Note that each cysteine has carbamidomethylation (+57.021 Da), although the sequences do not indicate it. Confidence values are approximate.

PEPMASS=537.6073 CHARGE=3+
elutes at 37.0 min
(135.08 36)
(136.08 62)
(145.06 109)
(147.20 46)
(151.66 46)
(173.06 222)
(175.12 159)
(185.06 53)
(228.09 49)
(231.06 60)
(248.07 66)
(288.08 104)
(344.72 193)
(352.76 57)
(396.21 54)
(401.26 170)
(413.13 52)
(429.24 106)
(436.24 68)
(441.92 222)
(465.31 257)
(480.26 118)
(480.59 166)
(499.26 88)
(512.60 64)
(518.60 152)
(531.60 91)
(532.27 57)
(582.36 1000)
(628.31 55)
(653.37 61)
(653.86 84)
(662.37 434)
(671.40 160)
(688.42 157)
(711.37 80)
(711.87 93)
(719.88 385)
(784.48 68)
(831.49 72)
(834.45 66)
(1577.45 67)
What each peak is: 145.06 (a2+) | 173.06 (b2+) | 175.12 (y1+) | 231.06 (int. DD) | 248.07 (int. CS) | 288.08 (b3+) | 344.72 (y5++) | 401.26 (y6++) | 441.92 (y10+++) | 465.31 (y7++) | 480.26 (y11+++) | 480.59 (y11+++ iso1) | 518.60 (y12+++) | 531.60 (precursor-H2O+++) | 582.36 (y9++) | 653.86 (y10-NH3++) | 662.37 (y10++) | 671.40 (y5-NH3+) | 688.42 (y5+) | 711.37 (y11-NH3++) | 711.87 (y11-NH3++ iso1) | 719.88 (y11++) | 784.48 (y6-NH3+)
Peptide matches:
#1 GDDCSFKLPFRIR: 99%
Modifications: only the fixed ones | Calculated mass: 1609.8035 Da | Error: -2.1 ppm | Cleavages seen: 8 of 12 | Protein: Predicted collagenase (Porphyromonas type) MEROPS family U32 (Fjoh_0903, A5FLH8) | Position in protein: 390-402 | Taxon: Flavobacterium johnsoniae | Residues whose order the peaks leave open: S5-F6, P9-I12

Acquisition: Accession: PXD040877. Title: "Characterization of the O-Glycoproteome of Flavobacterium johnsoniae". Origin (species): Flavobacterium johnsoniae UW101. Experimental condition: strain: UW101; extract: SDS-PAGE gel bands, trypsin digest. Peptides were generated by digestion with trypsin. What were the spectra measured on? Orbitrap Fusion Lumos.